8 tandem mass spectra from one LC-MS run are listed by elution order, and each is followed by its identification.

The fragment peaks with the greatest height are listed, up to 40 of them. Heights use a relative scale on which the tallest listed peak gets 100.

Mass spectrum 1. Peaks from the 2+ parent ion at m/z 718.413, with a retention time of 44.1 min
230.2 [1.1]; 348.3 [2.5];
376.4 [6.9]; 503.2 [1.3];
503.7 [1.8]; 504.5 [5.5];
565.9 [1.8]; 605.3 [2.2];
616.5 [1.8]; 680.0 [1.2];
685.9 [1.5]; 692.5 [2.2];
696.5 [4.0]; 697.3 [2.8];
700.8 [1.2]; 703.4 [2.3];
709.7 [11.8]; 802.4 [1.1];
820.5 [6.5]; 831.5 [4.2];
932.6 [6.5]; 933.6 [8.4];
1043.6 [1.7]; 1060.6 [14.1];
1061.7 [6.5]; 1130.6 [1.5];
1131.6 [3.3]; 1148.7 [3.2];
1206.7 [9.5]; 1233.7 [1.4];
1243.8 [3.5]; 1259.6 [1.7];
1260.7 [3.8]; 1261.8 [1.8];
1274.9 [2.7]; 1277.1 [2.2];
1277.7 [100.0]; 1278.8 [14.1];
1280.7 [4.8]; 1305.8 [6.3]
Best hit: [+304.2071]-AQTSQIQSIR
Chance of being right: 99%
Competing matches: none found
Mods: a TMTpro tag on the N-terminus | Calculated mass: 1434.8115 Da | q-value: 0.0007 | Observed mass: 1434.811 Da
Interpreted peaks:
230.2 [1.1] n/a; 348.3 [2.5] a1;
376.4 [6.9] b1; 503.2 [1.3] n/a;
503.7 [1.8] n/a; 504.5 [5.5] b2;
565.9 [1.8] n/a; 605.3 [2.2] b3;
616.5 [1.8] n/a; 680.0 [1.2] n/a;
685.9 [1.5] n/a; 692.5 [2.2] b4;
696.5 [4.0] n/a; 697.3 [2.8] n/a;
700.8 [1.2] n/a; 703.4 [2.3] n/a;
709.7 [11.8] parent-H2O++; 802.4 [1.1] n/a;
820.5 [6.5] b5; 831.5 [4.2] y7;
932.6 [6.5] y8; 933.6 [8.4] b6;
1043.6 [1.7] n/a; 1060.6 [14.1] y9;
1061.7 [6.5] b7; 1130.6 [1.5] n/a;
1131.6 [3.3] b8-NH3; 1148.7 [3.2] b8;
1206.7 [9.5] n/a; 1233.7 [1.4] n/a;
1243.8 [3.5] b9-H2O; 1259.6 [1.7] n/a;
1260.7 [3.8] n/a; 1261.8 [1.8] b9;
1274.9 [2.7] n/a; 1277.1 [2.2] n/a;
1277.7 [100.0] n/a; 1278.8 [14.1] n/a;
1280.7 [4.8] n/a; 1305.8 [6.3] n/a

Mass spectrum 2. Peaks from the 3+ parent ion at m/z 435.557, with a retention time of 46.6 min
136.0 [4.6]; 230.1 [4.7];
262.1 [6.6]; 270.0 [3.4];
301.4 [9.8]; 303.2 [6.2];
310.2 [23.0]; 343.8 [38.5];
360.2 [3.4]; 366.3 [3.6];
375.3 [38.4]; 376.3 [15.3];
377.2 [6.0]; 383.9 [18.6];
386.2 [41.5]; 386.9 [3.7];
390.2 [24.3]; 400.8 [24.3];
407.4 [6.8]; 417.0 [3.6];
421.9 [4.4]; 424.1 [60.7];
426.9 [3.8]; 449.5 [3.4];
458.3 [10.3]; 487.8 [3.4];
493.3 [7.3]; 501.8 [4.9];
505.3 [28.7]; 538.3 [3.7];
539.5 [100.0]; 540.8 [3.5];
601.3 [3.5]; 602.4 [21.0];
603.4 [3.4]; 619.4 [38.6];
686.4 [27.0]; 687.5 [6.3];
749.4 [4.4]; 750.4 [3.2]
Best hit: [+304.2071]-AYFNDSQR
Chance of being right: 99%
Competing matches: none found
Mods: a TMTpro tag on the N-terminus | Calculated mass: 1303.6482 Da | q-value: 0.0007 | Observed mass: 1303.649 Da
Interpreted peaks:
136.0 [4.6] n/a; 230.1 [4.7] n/a;
262.1 [6.6] n/a; 270.0 [3.4] n/a;
301.4 [9.8] y5-H2O++; 303.2 [6.2] y2;
310.2 [23.0] y5++; 343.8 [38.5] b3++;
360.2 [3.4] n/a; 366.3 [3.6] n/a;
375.3 [38.4] n/a; 376.3 [15.3] n/a;
377.2 [6.0] n/a; 383.9 [18.6] y6++;
386.2 [41.5] n/a; 386.9 [3.7] n/a;
390.2 [24.3] y3; 400.8 [24.3] b4++;
407.4 [6.8] n/a; 417.0 [3.6] n/a;
421.9 [4.4] n/a; 424.1 [60.7] n/a;
426.9 [3.8] n/a; 449.5 [3.4] n/a;
458.3 [10.3] b5++; 487.8 [3.4] n/a;
493.3 [7.3] n/a; 501.8 [4.9] b6++;
505.3 [28.7] y4; 538.3 [3.7] n/a;
539.5 [100.0] b2; 540.8 [3.5] n/a;
601.3 [3.5] n/a; 602.4 [21.0] y5-NH3;
603.4 [3.4] y5-NH3 isotope; 619.4 [38.6] y5;
686.4 [27.0] b3; 687.5 [6.3] b3 isotope;
749.4 [4.4] n/a; 750.4 [3.2] n/a

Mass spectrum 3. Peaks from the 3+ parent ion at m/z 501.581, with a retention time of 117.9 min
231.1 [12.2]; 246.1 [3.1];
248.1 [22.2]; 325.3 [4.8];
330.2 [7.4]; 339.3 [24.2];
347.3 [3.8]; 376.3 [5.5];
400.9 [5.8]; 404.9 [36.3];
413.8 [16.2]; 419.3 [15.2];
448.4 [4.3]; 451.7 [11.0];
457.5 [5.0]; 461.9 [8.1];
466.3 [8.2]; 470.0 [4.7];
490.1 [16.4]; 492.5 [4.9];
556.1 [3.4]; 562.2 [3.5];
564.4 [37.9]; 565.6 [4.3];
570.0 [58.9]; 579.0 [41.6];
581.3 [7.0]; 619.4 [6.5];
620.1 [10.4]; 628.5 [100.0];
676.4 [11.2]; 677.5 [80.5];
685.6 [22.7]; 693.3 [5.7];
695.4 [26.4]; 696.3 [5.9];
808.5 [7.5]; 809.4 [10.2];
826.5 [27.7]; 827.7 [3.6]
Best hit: [+304.2071]-AMGIMNSFVND
Chance of being right: 99%
Competing matches: none found
Mods: a TMTpro tag on the N-terminus | Calculated mass: 1501.7230 Da | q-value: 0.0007 | Observed mass: 1501.721 Da
Interpreted peaks:
231.1 [12.2] y2-NH3; 246.1 [3.1] n/a;
248.1 [22.2] y2; 325.3 [4.8] n/a;
330.2 [7.4] y3-NH3; 339.3 [24.2] b4++ or y6-H2O++;
347.3 [3.8] y3; 376.3 [5.5] b1;
400.9 [5.8] n/a; 404.9 [36.3] b5++;
413.8 [16.2] n/a; 419.3 [15.2] n/a;
448.4 [4.3] n/a; 451.7 [11.0] n/a;
457.5 [5.0] n/a; 461.9 [8.1] b6++;
466.3 [8.2] n/a; 470.0 [4.7] n/a;
490.1 [16.4] n/a; 492.5 [4.9] n/a;
556.1 [3.4] n/a; 562.2 [3.5] n/a;
564.4 [37.9] b3; 565.6 [4.3] b3 isotope;
570.0 [58.9] b8-H2O++; 579.0 [41.6] b8++;
581.3 [7.0] y5; 619.4 [6.5] b9-H2O++;
620.1 [10.4] n/a; 628.5 [100.0] b9++;
676.4 [11.2] b10-H2O++; 677.5 [80.5] b4;
685.6 [22.7] b10++; 693.3 [5.7] n/a;
695.4 [26.4] y6; 696.3 [5.9] y6 isotope;
808.5 [7.5] b5; 809.4 [10.2] n/a;
826.5 [27.7] y7; 827.7 [3.6] n/a

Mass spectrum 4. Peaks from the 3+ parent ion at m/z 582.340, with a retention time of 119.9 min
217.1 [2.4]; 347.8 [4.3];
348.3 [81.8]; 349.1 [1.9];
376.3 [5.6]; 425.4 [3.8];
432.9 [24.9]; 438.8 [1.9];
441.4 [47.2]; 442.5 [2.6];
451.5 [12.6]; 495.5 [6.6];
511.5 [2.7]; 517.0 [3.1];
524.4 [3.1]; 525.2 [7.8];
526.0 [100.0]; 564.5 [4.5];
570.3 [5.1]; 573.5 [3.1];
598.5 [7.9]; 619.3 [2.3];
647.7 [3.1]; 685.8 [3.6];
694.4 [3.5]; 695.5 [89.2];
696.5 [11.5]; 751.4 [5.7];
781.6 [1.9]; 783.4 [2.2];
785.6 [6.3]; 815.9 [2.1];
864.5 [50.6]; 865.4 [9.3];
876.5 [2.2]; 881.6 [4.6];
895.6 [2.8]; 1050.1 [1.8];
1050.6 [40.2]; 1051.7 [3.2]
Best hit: [+304.2071]-ANNFLWPFK[+304.2071]
Chance of being right: 99%
Competing matches: none found
Mods: a TMTpro tag on the N-terminus and a TMTpro tag on K9 | Calculated mass: 1743.9958 Da | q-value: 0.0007 | Observed mass: 1743.998 Da
Interpreted peaks:
217.1 [2.4] n/a; 347.8 [4.3] n/a;
348.3 [81.8] a1; 349.1 [1.9] n/a;
376.3 [5.6] b1; 425.4 [3.8] n/a;
432.9 [24.9] b5++; 438.8 [1.9] n/a;
441.4 [47.2] y4++; 442.5 [2.6] n/a;
451.5 [12.6] y1; 495.5 [6.6] n/a;
511.5 [2.7] n/a; 517.0 [3.1] b6-H2O++;
524.4 [3.1] n/a; 525.2 [7.8] n/a;
526.0 [100.0] b6++; 564.5 [4.5] n/a;
570.3 [5.1] n/a; 573.5 [3.1] n/a;
598.5 [7.9] y2; 619.3 [2.3] n/a;
647.7 [3.1] n/a; 685.8 [3.6] n/a;
694.4 [3.5] n/a; 695.5 [89.2] y3;
696.5 [11.5] y3 isotope; 751.4 [5.7] b4;
781.6 [1.9] n/a; 783.4 [2.2] n/a;
785.6 [6.3] n/a; 815.9 [2.1] n/a;
864.5 [50.6] b5; 865.4 [9.3] b5 isotope;
876.5 [2.2] n/a; 881.6 [4.6] y4;
895.6 [2.8] n/a; 1050.1 [1.8] n/a;
1050.6 [40.2] b6; 1051.7 [3.2] b6 isotope

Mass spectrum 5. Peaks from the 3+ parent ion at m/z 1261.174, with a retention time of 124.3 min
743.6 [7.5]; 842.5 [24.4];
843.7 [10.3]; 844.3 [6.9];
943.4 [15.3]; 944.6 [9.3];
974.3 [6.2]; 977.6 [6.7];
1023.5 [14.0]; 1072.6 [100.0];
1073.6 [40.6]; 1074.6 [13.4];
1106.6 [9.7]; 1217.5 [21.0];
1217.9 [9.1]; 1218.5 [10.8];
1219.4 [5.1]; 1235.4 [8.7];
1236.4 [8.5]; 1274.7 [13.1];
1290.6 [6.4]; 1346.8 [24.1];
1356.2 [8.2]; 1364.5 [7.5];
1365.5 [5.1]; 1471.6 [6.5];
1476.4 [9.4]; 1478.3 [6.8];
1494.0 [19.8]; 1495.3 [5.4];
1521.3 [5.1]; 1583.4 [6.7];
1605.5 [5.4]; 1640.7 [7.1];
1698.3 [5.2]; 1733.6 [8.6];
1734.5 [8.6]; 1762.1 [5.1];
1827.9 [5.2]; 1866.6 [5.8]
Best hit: [+304.2071]-YQFVTEPEDEEDEEDEEEEEDDEDLEEL
Chance of being right: 90%
Competing matches: none found
Mods: a TMTpro tag on the N-terminus | Calculated mass: 3780.5030 Da | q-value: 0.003 | Observed mass: 3780.500 Da
Interpreted peaks:
743.6 [7.5] b3; 842.5 [24.4] b4;
843.7 [10.3] n/a; 844.3 [6.9] y7-H2O;
943.4 [15.3] b5; 944.6 [9.3] b5 isotope;
974.3 [6.2] n/a; 977.6 [6.7] y8;
1023.5 [14.0] n/a; 1072.6 [100.0] b6;
1073.6 [40.6] b6 isotope; 1074.6 [13.4] n/a;
1106.6 [9.7] y9; 1217.5 [21.0] y10-H2O;
1217.9 [9.1] n/a; 1218.5 [10.8] n/a;
1219.4 [5.1] n/a; 1235.4 [8.7] y10;
1236.4 [8.5] n/a; 1274.7 [13.1] n/a;
1290.6 [6.4] n/a; 1346.8 [24.1] n/a;
1356.2 [8.2] n/a; 1364.5 [7.5] y11;
1365.5 [5.1] y11 isotope; 1471.6 [6.5] n/a;
1476.4 [9.4] n/a; 1478.3 [6.8] n/a;
1494.0 [19.8] n/a; 1495.3 [5.4] n/a;
1521.3 [5.1] n/a; 1583.4 [6.7] n/a;
1605.5 [5.4] n/a; 1640.7 [7.1] n/a;
1698.3 [5.2] n/a; 1733.6 [8.6] n/a;
1734.5 [8.6] n/a; 1762.1 [5.1] n/a;
1827.9 [5.2] n/a; 1866.6 [5.8] y15

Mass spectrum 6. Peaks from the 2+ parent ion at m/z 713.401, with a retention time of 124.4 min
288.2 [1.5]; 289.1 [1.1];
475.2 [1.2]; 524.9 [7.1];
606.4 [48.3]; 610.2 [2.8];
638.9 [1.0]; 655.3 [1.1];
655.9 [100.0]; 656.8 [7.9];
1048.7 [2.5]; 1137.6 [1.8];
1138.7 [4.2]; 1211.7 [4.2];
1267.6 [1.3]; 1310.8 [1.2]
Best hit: [+304.2071]-YGPIVDVYVP
Chance of being right: 90%
Competing matches: none found
Mods: a TMTpro tag on the N-terminus | Calculated mass: 1424.7876 Da | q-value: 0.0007 | Observed mass: 1424.787 Da
Interpreted peaks:
288.2 [1.5] n/a; 289.1 [1.1] n/a;
475.2 [1.2] n/a; 524.9 [7.1] n/a;
606.4 [48.3] n/a; 610.2 [2.8] n/a;
638.9 [1.0] n/a; 655.3 [1.1] n/a;
655.9 [100.0] n/a; 656.8 [7.9] n/a;
1048.7 [2.5] b7; 1137.6 [1.8] n/a;
1138.7 [4.2] n/a; 1211.7 [4.2] b8;
1267.6 [1.3] n/a; 1310.8 [1.2] b9

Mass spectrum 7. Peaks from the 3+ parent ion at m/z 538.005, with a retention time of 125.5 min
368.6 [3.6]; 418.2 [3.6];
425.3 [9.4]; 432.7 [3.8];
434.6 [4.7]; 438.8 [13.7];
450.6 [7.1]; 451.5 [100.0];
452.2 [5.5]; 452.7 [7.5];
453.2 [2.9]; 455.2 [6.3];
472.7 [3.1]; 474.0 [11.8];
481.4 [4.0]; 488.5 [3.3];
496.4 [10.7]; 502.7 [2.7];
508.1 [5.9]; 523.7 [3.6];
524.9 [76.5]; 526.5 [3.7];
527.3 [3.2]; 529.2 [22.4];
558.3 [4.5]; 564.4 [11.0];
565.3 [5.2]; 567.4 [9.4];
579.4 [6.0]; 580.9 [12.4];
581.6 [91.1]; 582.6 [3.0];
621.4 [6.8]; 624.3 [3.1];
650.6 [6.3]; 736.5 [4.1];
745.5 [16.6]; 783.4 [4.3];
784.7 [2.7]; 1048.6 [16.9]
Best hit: [+304.2071]-LLTLMDGLK[+304.2071]
Chance of being right: 99%
Competing matches: none found
Mods: a TMTpro tag on the N-terminus and a TMTpro tag on K9 | Calculated mass: 1610.9926 Da | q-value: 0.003 | Observed mass: 1610.993 Da
Interpreted peaks:
368.6 [3.6] n/a; 418.2 [3.6] b1;
425.3 [9.4] y5-H2O++; 432.7 [3.8] n/a;
434.6 [4.7] n/a; 438.8 [13.7] b5++;
450.6 [7.1] n/a; 451.5 [100.0] y1;
452.2 [5.5] n/a; 452.7 [7.5] n/a;
453.2 [2.9] n/a; 455.2 [6.3] n/a;
472.7 [3.1] n/a; 474.0 [11.8] n/a;
481.4 [4.0] n/a; 488.5 [3.3] n/a;
496.4 [10.7] b6++; 502.7 [2.7] n/a;
508.1 [5.9] n/a; 523.7 [3.6] n/a;
524.9 [76.5] b7++; 526.5 [3.7] n/a;
527.3 [3.2] n/a; 529.2 [22.4] n/a;
558.3 [4.5] n/a; 564.4 [11.0] y2;
565.3 [5.2] y2 isotope; 567.4 [9.4] n/a;
579.4 [6.0] n/a; 580.9 [12.4] n/a;
581.6 [91.1] b8++; 582.6 [3.0] n/a;
621.4 [6.8] y3; 624.3 [3.1] n/a;
650.6 [6.3] n/a; 736.5 [4.1] y4;
745.5 [16.6] b4; 783.4 [4.3] n/a;
784.7 [2.7] n/a; 1048.6 [16.9] b7

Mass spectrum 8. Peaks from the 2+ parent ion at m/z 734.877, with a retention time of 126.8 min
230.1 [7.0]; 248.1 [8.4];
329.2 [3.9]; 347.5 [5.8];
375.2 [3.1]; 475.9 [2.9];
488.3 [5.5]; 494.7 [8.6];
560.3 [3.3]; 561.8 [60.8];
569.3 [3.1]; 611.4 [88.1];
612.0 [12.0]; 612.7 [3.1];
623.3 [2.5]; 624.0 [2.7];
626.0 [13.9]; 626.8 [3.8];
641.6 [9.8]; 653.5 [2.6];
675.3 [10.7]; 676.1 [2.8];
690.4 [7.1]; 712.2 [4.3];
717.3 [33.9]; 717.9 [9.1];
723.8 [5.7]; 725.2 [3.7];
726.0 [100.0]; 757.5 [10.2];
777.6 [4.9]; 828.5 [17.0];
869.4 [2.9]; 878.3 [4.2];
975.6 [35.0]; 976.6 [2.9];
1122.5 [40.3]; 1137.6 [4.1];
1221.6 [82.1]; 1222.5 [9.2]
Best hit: [+304.2071]-MSAYAFFVQT
Chance of being right: 99%
Competing matches: none found
Mods: a TMTpro tag on the N-terminus | Calculated mass: 1467.7393 Da | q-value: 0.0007 | Observed mass: 1467.739 Da
Interpreted peaks:
230.1 [7.0] y2-H2O; 248.1 [8.4] y2;
329.2 [3.9] y3-H2O; 347.5 [5.8] y3;
375.2 [3.1] n/a; 475.9 [2.9] n/a;
488.3 [5.5] n/a; 494.7 [8.6] y4;
560.3 [3.3] n/a; 561.8 [60.8] n/a;
569.3 [3.1] n/a; 611.4 [88.1] n/a;
612.0 [12.0] n/a; 612.7 [3.1] n/a;
623.3 [2.5] y5-H2O; 624.0 [2.7] n/a;
626.0 [13.9] n/a; 626.8 [3.8] n/a;
641.6 [9.8] y5; 653.5 [2.6] n/a;
675.3 [10.7] n/a; 676.1 [2.8] n/a;
690.4 [7.1] n/a; 712.2 [4.3] n/a;
717.3 [33.9] n/a; 717.9 [9.1] n/a;
723.8 [5.7] n/a; 725.2 [3.7] n/a;
726.0 [100.0] parent-H2O++; 757.5 [10.2] b4;
777.6 [4.9] n/a; 828.5 [17.0] b5;
869.4 [2.9] n/a; 878.3 [4.2] n/a;
975.6 [35.0] b6; 976.6 [2.9] b6 isotope;
1122.5 [40.3] b7; 1137.6 [4.1] n/a;
1221.6 [82.1] b8; 1222.5 [9.2] b8 isotope

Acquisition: Taxonomy: Mus musculus. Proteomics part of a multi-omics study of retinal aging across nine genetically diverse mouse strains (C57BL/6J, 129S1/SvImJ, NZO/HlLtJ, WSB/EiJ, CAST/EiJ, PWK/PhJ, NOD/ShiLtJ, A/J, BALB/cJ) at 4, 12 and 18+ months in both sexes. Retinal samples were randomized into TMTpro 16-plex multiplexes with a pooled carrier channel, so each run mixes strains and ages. Proteins were subjected to digestion with trypsin. How were the spectra acquired? On Orbitrap Eclipse, using CID. The fragment scans are low resolution (about ±0.5 m/z).